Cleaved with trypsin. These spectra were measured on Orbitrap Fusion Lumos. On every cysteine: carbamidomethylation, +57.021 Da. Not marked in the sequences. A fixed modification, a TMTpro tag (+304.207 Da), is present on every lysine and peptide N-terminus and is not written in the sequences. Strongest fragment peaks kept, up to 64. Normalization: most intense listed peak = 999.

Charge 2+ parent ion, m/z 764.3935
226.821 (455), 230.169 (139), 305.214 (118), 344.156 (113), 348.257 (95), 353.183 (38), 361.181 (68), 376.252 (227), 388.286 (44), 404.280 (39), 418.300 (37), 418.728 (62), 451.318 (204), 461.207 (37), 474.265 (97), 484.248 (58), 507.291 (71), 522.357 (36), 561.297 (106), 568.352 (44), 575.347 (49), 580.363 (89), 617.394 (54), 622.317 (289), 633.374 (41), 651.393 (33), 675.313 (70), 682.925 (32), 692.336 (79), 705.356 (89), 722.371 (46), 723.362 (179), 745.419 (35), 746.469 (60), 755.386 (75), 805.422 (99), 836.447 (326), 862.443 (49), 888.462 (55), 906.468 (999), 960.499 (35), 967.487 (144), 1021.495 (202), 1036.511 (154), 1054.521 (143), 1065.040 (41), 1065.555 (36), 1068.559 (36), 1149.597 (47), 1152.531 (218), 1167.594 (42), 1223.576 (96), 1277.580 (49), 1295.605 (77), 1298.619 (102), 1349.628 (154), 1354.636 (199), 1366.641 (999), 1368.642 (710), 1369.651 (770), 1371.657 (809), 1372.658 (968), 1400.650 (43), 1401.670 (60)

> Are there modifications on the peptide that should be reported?
No, none.

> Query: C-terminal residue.
Arginine [R].

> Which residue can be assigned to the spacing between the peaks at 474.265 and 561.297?
gap=87.032; residue=serine (S); residue mass=87.032

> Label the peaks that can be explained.
906.468: y(8) | 836.447: b(5) | 622.317: b(3) | 376.252: b(1) | 1152.531: y(10) | 1021.495: y(9) | 723.362: b(4) | 1036.511: b(7)-H2O | 967.487: b(6) | 1054.521: b(7) | 305.214: tag ion | 344.156: y(3)-NH3 | 561.297: y(5) | 805.422: y(7) | 474.265: y(4) | 348.257: a(1) | 705.356: b(4)-H2O | 692.336: y(6) | 755.386: parent-H2O²⁺ | 507.291: b(2) | 675.313: y(6)-NH3 | 361.181: y(3) | 888.462: y(8)-H2O | 1149.597: b(8)-H2O | 1167.594: b(8) | 461.207: MDTL internal

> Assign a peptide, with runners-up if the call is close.
AMDTLMSLGER
Confidence: 99%